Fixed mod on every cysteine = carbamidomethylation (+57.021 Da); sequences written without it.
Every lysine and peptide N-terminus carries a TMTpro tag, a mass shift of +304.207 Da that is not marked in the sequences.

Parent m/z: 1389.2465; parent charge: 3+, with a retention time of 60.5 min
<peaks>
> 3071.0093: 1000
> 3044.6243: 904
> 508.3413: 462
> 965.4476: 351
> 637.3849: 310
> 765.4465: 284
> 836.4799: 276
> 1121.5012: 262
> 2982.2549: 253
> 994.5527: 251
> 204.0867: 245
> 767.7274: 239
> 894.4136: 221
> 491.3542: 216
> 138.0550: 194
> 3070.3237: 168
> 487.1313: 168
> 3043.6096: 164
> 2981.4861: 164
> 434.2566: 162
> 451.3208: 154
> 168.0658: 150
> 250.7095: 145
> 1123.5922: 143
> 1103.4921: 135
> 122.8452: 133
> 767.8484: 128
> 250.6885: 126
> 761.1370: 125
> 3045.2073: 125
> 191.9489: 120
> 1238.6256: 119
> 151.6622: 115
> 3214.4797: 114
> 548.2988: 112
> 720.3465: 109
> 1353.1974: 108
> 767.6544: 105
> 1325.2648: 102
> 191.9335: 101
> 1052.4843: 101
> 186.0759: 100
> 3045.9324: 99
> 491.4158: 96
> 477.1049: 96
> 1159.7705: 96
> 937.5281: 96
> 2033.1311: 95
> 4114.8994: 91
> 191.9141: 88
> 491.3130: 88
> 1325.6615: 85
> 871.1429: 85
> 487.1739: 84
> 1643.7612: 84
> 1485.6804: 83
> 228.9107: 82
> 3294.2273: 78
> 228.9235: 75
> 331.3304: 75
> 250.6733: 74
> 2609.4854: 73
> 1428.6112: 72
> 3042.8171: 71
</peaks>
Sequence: EGGGDSSASS(+79.97)PTEEEQEQGEM(+15.99)SACSDEGTAQEGK (90%)
Molecular formula: C147[13C]14H256N41[15N]4O77PS2
Theoretical neutral mass: 4164.7030 Da
Mass error: +3.5 ppm
From protein: MARCKS-related protein (Marcksl1, P28667)
Protein's organism: Mus musculus
Order not fixed by the main ion series: G4-D5, S10-M21, S22-A23
Peak labels:
y1 451.3208
y2 508.3413
y3 637.3849
y4 765.4465
y5 836.4799
y6 937.5281
y7 994.5527
y8 1123.5922
y9 1238.6256
y10 1325.6615
y11 1485.6804
y13 1643.7612
b1 434.2566
b3 548.2988
b5 720.3465
b7 894.4136
b8 965.4476
b9 1052.4843
y2-17 491.3130
b10-98 1121.5012

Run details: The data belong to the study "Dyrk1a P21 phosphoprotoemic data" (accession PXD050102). Sample species: Mus musculus. Experimental condition: material: whole brain; time: postnatal day 21; extract: phosphopeptide immunoaffinity enrichment. The sample was digested using trypsin. Fragmentation: HCD; instrument: Orbitrap Fusion.